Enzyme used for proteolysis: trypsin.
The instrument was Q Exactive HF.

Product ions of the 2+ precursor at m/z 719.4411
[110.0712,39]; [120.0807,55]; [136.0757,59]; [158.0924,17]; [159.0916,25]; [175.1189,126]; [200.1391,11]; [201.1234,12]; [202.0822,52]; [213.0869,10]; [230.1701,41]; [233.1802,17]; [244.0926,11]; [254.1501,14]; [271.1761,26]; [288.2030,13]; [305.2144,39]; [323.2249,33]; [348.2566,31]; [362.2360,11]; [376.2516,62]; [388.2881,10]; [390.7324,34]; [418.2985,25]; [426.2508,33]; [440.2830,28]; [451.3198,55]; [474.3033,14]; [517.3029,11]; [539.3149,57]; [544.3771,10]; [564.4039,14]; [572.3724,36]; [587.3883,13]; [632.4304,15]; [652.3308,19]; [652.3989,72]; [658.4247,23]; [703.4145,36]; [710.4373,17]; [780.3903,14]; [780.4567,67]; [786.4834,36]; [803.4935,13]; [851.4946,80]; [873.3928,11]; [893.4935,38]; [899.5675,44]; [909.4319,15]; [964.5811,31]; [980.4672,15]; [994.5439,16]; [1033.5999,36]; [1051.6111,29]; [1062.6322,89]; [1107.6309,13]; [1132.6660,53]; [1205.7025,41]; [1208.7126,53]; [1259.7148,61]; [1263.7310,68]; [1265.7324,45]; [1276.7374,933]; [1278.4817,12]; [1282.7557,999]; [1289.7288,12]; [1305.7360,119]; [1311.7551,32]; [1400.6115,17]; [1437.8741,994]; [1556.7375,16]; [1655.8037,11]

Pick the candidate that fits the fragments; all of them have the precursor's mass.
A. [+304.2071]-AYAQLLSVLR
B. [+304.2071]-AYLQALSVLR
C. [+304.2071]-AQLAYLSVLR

(B)
Tally of matched b and y ions: 11 for A, 15 for B and 9 for C.

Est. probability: 0.99
Fragment matches:
immonium Y: 136.0757
y(1)-NH3: 158.0924
y(1): 175.1189
y(2)-NH3: 271.1761
y(2): 288.2030
whole tag: 305.2144
a(1): 348.2566
b(1): 376.2516
y(4): 474.3033
b(2): 539.3149
y(5): 587.3883
b(3): 652.3989
y(6): 658.4247
prec-H2O++: 710.4373
b(4): 780.4567
y(7): 786.4834
b(5): 851.4946
y(8): 899.5675
b(6): 964.5811
b(7)-H2O: 1033.5999
b(7): 1051.6111
y(9): 1062.6322
b(8)-H2O: 1132.6660
prec: 1437.8741